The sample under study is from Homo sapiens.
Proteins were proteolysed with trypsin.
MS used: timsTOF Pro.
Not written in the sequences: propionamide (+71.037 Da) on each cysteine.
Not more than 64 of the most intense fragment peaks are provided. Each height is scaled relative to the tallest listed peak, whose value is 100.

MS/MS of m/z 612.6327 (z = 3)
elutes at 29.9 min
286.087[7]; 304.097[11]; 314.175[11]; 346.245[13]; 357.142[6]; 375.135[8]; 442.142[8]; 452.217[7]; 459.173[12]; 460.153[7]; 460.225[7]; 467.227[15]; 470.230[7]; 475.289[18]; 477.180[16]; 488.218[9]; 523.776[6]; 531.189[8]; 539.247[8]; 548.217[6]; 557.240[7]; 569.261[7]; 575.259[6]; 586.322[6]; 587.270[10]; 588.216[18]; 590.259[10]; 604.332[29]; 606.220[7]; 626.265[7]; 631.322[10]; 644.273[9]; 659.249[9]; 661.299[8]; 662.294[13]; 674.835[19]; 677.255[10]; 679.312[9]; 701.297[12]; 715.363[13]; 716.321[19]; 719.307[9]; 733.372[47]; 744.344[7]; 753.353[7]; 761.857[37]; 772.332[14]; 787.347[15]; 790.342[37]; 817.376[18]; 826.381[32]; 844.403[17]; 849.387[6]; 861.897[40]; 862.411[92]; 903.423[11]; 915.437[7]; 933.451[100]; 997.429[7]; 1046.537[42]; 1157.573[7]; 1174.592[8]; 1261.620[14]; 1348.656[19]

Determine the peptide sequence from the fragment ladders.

Taking the precursor at m/z 612.6327 with its charge of 3+, we get a neutral mass of 1834.876 Da.

y series, read from the C-terminus, starting from water plus a proton (19.018):
y? 346.245: +327.227 = a gap that this step does not resolve
y? 475.289: +129.044 = E
y? 604.332: +129.043 = E
y? 733.372: +129.040 = E
y? 862.411: +129.039 = E
y? 933.451: +71.040 = A
y? 1046.537: +113.086 = L/I
y? 1174.592: +128.055 = Q
y? 1261.620: +87.028 = S
y? 1348.656: +87.036 = S
Step from the final y ion to the whole peptide (MH+): 487.23 = a gap that this step does not resolve

From a start of one proton (1.007), the b ions read from the N-terminal end:
b? 314.175: +313.168 = a gap that this step does not resolve
b? 488.218: +174.043 = C(+71.04)
b? 575.259: +87.041 = S
b? 662.294: +87.035 = S
b? 790.342: +128.048 = Q
b? 903.423: +113.081 = L/I

Putting the steps together: <gap 313.168>CSSQLAEEEE<gap 327.227>. This is not a full sequence. Each L may be isoleucine.

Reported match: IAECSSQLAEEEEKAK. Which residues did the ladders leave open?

313.168: IAE, 313.164 by calculation
327.227: KAK, 327.227 by calculation
Peptide mass: 1834.862 Da (calculated).

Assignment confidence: secure, 99%
Fragment matches: y8 at 933.451, y7 at 862.411, y6 at 733.372, y9 at 1046.537, y15^2 at 861.897, b7 at 790.342, y13^2 at 761.857, y14^2 at 826.381, y5 at 604.332, y12^2 at 674.835, y12 at 1348.656, y14-H2O^2 at 817.376, y4 at 475.289, y7-H2O at 844.403, int CSSQ at 477.180, y8^2 at 467.227, y11 at 1261.620, b7-H2O at 772.332, y3 at 346.245, b6 at 662.294, y6-H2O at 715.363, int AEEE at 459.173, int EC at 304.097, b3 at 314.175, b8 at 903.423, y11^2 at 631.322, b4 at 488.218, b6-H2O at 644.273, y10 at 1174.592, int AEC at 375.135, y13-NH3^2 at 753.353, y8-H2O at 915.437, b5-H2O at 557.240, y10-NH3 at 1157.573, int EC-H2O at 286.087, a4 at 460.225, y9^2 at 523.776, y5-H2O at 586.322, b5 at 575.259